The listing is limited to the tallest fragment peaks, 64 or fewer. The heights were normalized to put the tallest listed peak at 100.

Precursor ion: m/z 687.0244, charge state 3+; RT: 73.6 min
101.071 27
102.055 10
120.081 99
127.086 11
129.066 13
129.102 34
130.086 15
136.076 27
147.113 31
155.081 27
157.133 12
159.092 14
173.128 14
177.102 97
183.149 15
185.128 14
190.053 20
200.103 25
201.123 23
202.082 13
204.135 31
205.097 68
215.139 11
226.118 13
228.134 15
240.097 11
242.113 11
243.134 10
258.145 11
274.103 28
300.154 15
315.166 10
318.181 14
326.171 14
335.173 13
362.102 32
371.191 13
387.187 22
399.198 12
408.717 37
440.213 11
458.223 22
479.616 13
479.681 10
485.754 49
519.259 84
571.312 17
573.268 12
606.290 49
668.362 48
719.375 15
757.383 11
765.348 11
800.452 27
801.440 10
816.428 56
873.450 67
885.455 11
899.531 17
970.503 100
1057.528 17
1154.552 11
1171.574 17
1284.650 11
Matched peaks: 970.503 is y10+; 120.081 is immonium F; 177.102 is a2+; 519.259 is y5+; 205.097 is b2+; 873.450 is y9+; 816.428 is y8+; 606.290 is y6+; 485.754 is y10++; 408.717 is y8++; 129.102 is y1-H2O+; 147.113 is y1+; 274.103 is SGE internal; 155.081 is PG internal; 201.123 is LS internal; 387.187 is LSGE internal; 1057.528 is y11+; 1171.574 is y12+; 719.375 is y7+; 300.154 is GEL internal; 228.134 is LN internal; 130.086 is y1-NH3+; 173.128 is LS-CO internal; 185.128 is LA internal; 318.181 is b3+; 202.082 is NS internal; 371.191 is GELA internal; 335.173 is y3+; 573.268 is b6-H2O+; 157.133 is LA-CO internal; 1154.552 is y12-NH3+; 757.383 is b8-H2O+; 215.139 is EL-CO internal; 258.145 is LSG internal; 127.086 is PG-CO internal; 242.113 is SPG internal; 1284.650 is y13+; 243.134 is EL internal; 102.055 is immonium E; 315.166 is LNS internal
First choice: GFLSGELALNSPGPLSPSGMK - 0.99
Modified residues: none; Calculated mass: 2058.0456 Da; Bond coverage: 13 of 20; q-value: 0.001; Species: Homo sapiens

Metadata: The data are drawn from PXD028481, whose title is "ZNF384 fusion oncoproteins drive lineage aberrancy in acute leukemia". Organism: Homo sapiens. Proteins were proteolysed with trypsin. The peptide ions were fragmented by HCD; the mass spectrometer was Q Exactive.